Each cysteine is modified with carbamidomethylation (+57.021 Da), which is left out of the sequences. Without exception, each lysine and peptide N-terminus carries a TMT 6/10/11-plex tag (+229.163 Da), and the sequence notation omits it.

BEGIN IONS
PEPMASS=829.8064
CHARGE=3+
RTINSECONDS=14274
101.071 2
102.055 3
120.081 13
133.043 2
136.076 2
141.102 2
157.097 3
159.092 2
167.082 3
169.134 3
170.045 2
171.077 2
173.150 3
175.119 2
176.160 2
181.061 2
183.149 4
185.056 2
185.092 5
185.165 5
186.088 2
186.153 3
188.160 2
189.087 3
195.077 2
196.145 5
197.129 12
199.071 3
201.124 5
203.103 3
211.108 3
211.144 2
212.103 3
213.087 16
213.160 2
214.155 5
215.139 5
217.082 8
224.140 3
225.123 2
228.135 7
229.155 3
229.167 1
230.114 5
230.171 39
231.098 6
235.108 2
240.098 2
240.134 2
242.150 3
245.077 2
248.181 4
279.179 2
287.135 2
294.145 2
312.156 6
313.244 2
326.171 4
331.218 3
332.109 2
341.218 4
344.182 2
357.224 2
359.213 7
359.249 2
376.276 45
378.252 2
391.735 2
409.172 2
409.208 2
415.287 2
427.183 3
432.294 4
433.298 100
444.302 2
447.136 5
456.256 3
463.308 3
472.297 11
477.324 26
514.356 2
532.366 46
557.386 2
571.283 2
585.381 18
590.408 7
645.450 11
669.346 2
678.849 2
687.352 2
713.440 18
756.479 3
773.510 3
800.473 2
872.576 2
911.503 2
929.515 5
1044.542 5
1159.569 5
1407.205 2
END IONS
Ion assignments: y(1) +K 376.28, y(2) +G 433.30, y(3) +V 532.37, y(4) +L 645.45, y(5) +Q 773.51, y(6) +V 872.58, b(1) +E 359.21, b(2) +L 472.30, b(3) +L 585.38, b(4) +Q 713.44, b(5) +S 800.47, b(6) +E 929.52, b(7) +D 1044.54, b(8) +D 1159.57, y(1)-NH3 359.25, y(2)-H2O 415.29, y(3)-H2O 514.36, y(5)-NH3 756.48, b(6)-H2O 911.50, a(1) 331.22, a(2) 444.30, a(3) 557.39, int(VG) 157.10, int(IV-CO) 185.17, int(SE-CO) 189.09, int(LT-H2O) 197.13, int(SE-H2O) 199.07, int(TE-CO) 203.10, int(TE-H2O) 213.09, int(IV) 213.16, int(LQ-CO) 214.16, int(LT) 215.14, int(SE) 217.08, int(VQ) 228.14, int(TE) 231.10, int(LQ) 242.15, int(ED) 245.08, int(LTE-H2O) 326.17, int(SED) 332.11, int(IVQ) 341.22, int(LTE) 344.18, int(SEDD) 447.14, imm(Q) 101.07, imm(E) 102.06, tag ion 230.17
ID: ELLQSEDDLTEIVQLVGK
Probability: 99%
Formula: C104[13C]8H189N23[15N]2O37
Error: +3.6 ppm
Explained intensity: 72%
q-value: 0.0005
Neutral mass: 2486.397 Da
Residues the ladder does not order: L9-I12

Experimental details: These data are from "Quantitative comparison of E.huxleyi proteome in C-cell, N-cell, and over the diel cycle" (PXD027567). Species of origin: Emiliania huxleyi. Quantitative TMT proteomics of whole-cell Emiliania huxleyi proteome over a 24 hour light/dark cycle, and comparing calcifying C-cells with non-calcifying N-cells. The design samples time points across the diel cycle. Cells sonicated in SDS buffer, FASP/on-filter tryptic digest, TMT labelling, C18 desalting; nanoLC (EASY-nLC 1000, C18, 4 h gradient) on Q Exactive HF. The proteins underwent trypsin digestion. MS instrument: Q Exactive HF | fragmentation: HCD.